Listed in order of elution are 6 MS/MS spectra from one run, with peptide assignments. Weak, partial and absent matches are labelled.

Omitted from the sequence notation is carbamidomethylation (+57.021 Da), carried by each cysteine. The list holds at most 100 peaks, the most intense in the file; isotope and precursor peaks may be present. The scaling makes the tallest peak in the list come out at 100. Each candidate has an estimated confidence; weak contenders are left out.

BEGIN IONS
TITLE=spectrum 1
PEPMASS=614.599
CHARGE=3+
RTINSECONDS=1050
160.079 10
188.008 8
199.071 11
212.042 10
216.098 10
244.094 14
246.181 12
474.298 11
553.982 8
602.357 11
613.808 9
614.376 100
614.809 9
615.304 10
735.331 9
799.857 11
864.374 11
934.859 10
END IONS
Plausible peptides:
1. NEEDAHDEDNAQDIVK (prob. 90%)
Mods: none
Molecular formula: C73H112N22O34
Intensity explained: 33%
Bond coverage: 6 of 15
Order taken from the database: D4-A11, D13-I14, V15-K16
Identified fragments: a2 at 216.098, b2 at 244.094, y2 at 246.181, y4 at 474.298, y5 at 602.357, y13²⁺ at 735.331, y14²⁺ at 799.857, y15²⁺ at 864.374

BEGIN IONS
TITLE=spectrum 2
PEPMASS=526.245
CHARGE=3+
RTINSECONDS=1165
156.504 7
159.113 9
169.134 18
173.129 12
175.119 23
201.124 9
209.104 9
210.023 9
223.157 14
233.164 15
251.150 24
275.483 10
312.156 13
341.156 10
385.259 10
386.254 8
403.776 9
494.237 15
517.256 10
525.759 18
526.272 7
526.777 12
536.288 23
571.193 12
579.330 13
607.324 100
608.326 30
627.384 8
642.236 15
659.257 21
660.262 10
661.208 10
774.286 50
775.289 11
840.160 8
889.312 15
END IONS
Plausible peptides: unknown

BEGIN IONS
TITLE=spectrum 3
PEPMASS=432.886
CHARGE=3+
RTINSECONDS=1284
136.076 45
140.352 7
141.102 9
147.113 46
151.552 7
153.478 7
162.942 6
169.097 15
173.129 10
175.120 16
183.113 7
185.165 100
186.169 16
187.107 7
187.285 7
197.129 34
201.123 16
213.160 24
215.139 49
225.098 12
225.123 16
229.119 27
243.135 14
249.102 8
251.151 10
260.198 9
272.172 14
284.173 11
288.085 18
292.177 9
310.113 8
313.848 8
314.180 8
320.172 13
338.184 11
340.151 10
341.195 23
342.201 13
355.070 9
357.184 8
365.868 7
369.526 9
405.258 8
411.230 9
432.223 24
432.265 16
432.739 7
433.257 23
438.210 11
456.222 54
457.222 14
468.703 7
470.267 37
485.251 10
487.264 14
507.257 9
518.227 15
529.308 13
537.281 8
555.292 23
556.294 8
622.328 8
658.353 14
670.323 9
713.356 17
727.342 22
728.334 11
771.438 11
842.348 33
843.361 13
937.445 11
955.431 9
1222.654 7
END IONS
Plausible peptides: no reliable match

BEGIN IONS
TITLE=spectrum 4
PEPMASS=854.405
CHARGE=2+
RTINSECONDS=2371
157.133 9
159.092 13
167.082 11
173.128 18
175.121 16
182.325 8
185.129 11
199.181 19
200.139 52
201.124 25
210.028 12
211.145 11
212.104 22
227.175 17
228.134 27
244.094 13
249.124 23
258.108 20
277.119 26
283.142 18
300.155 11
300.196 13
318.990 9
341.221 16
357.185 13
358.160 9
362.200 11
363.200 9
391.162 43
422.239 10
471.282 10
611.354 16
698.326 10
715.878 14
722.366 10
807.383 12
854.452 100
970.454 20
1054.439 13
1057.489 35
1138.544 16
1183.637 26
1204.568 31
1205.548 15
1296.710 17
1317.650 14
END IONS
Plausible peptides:
1. FENLFSYTMDDVVK (prob. 90%)
Mods: none
Molecular formula: C78H114N16O25S
Intensity explained: 23%
Bond coverage: 6 of 13
Order taken from the database: F1-E2, T8-K14
Identified fragments: a2 at 249.124, b2 at 277.119, b3 at 391.162, y7 at 807.383, y8 at 970.454, y9 at 1057.489, y10 at 1204.568, y11 at 1317.650

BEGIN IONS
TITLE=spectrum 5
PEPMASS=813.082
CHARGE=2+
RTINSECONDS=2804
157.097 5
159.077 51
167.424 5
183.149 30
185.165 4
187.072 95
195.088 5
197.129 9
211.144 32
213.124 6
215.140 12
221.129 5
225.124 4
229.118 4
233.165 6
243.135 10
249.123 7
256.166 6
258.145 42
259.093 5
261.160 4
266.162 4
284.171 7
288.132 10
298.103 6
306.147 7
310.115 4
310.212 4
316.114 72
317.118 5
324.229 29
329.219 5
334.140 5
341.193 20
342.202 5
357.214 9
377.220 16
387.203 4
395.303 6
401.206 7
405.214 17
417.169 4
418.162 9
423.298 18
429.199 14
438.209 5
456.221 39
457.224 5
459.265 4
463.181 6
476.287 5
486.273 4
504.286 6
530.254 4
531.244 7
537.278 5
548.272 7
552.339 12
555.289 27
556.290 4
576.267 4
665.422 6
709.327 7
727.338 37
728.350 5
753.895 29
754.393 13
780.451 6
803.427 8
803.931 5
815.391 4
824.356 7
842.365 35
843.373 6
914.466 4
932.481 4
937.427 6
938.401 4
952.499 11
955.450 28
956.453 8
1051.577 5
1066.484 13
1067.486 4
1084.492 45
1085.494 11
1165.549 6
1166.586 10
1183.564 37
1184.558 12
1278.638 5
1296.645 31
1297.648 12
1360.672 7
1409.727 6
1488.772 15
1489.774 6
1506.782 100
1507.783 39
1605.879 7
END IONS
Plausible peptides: no peptide assigned

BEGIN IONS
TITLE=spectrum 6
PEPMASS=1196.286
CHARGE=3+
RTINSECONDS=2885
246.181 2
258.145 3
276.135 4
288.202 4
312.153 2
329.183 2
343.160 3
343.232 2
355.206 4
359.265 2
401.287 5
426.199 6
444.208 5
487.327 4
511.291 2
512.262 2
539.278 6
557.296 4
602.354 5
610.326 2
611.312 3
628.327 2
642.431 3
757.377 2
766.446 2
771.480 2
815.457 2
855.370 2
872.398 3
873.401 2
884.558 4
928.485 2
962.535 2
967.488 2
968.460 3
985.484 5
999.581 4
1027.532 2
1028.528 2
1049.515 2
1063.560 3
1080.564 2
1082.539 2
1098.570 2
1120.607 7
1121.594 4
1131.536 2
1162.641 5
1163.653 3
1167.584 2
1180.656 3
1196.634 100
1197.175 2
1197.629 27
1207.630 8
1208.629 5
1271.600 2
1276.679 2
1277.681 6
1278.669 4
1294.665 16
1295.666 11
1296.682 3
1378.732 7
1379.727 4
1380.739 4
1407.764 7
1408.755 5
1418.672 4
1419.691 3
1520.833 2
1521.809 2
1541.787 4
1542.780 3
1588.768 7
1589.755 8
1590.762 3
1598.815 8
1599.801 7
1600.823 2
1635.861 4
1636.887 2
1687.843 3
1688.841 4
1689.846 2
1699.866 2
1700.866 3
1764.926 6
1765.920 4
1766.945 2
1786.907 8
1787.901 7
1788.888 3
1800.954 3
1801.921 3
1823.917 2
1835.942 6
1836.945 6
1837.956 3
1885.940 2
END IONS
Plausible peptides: no reliable match

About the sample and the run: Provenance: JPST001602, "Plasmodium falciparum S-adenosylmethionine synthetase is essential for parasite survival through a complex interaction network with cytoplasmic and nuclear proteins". Sample details: organism: Plasmodium falciparum; strain: NF54; extract: streptavidin pull-down of biotinylated proteins; method: nanoLC-MS/MS Orbitrap Exploris 480 DDA positive mode. The digestion used trypsin. The spectra were recorded with HCD fragmentation.